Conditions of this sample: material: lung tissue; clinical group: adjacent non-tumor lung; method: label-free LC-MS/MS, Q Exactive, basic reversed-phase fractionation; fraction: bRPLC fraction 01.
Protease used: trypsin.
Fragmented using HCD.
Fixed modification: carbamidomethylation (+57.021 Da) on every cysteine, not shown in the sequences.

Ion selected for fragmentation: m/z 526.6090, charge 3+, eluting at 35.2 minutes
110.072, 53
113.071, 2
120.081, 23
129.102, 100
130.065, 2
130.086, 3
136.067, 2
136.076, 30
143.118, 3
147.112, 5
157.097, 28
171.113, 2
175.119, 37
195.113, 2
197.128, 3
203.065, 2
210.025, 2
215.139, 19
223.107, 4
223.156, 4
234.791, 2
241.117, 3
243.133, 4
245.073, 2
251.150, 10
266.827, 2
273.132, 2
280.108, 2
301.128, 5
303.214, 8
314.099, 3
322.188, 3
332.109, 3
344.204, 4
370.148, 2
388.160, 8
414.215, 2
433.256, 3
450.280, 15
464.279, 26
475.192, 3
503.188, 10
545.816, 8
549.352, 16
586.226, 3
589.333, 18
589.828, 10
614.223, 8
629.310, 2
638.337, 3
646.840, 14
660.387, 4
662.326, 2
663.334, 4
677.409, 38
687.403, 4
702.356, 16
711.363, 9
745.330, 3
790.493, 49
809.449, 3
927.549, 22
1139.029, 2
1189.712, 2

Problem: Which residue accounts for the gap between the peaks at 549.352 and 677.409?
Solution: The distance between the peaks is 128.057, which fits the residue mass of glutamine (Q), 128.059.

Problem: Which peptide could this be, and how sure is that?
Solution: [+43.0058]-LEDSYHLQVFKR [very strong]

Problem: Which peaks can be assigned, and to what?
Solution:
129.102 → a1
110.072 → imm. H
790.493 → y6
677.409 → y5
175.119 → y1
136.076 → imm. Y
157.097 → b1
464.279 → y7++
120.081 → imm. F
927.549 → y7
589.333 → y9++
549.352 → y4
702.356 → b11++
450.280 → y3
646.840 → y10++
503.188 → internal DSYH
251.150 → internal HL
711.363 → y11++
303.214 → y2
545.816 → y8++
388.160 → internal SYH
301.128 → internal YH
223.156 → internal HL-CO
660.387 → y5-NH3
433.256 → y3-NH3
314.099 → internal EDS-H2O
332.109 → internal EDS
203.065 → internal DS
414.215 → internal YHL
370.148 → internal SYH-H2O
273.132 → internal YH-CO

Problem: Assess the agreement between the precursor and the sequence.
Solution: From the calculated m/z, 526.6072, an error of +3.4 ppm follows.

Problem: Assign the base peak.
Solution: What appears at m/z 129.102 is a1, namely the first residue (L), charge 1+, minus CO.

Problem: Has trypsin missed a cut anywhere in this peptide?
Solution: 1, located after K11.